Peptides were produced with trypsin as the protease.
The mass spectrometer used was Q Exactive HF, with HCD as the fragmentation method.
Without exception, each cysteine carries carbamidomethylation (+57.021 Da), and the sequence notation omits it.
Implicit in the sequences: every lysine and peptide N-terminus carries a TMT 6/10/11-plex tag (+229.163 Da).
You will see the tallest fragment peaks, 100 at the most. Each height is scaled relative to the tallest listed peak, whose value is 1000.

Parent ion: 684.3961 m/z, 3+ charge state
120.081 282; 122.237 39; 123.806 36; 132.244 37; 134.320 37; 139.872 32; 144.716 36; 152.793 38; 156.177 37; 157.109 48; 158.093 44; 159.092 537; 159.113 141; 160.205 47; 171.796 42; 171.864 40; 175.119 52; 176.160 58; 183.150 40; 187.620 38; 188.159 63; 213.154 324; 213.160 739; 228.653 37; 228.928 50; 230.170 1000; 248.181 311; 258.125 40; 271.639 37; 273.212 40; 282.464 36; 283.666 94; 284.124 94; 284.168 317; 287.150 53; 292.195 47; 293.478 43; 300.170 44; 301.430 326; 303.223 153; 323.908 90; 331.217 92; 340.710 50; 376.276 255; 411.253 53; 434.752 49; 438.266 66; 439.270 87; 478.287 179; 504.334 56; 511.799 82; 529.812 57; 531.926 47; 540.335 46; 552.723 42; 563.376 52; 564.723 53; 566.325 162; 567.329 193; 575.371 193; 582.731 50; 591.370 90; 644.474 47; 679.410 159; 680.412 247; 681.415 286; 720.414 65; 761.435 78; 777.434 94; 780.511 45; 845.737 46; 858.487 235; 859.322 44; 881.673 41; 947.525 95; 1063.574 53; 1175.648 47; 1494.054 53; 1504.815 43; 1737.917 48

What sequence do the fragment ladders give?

Neutral mass 2050.166 Da (precursor m/z 684.3961, 3+).

Series: y; read from: C-terminus; start: water plus a proton (19.018):
y1 376.276: +357.258 = K(+229.16)
y2 504.334: +128.058 = Q
y3 575.371: +71.037 = A
y? 761.435: +186.064 = possibly W, or A + D, or E + G (order not shown)
y? 858.487: +97.052 = P
Last y -> MH+ (whole peptide): 1192.69 = unidentified residues

With a proton (1.007) as the starting point, the b ladder from the N-terminus reads:
b1 331.217: +330.210 = T with the terminal +229.16
b2 478.287: +147.070 = F
b3 591.370: +113.083 = L/I
b4 720.414: +129.044 = E
b5 777.434: +57.020 = G

Given the precursor mass, the b ion at 777.434 and the y ion at 858.487 break bonds that are 416.26 apart: unidentified residues

Putting the steps together: TFLEG<gap 416.26>P<gap 186.064>AQK. This is not a full sequence. I and L are not distinguished.

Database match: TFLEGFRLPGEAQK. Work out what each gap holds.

416.26 = FRL (calculated 416.254)
186.064 = GE (calculated 186.064)
The whole peptide comes to 2050.162 Da, against 2050.166 measured.

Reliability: 99%
Explained peaks: 120.081 F immonium, 230.170 cleaved tag, 284.124 int. PGE, 303.223 a1, 331.217 b1, 376.276 y1, 478.287 b2, 504.334 y2, 563.376 a3, 575.371 y3, 591.370 b3, 720.414 b4, 761.435 y5, 777.434 b5, 858.487 y6, 1063.574 b7-17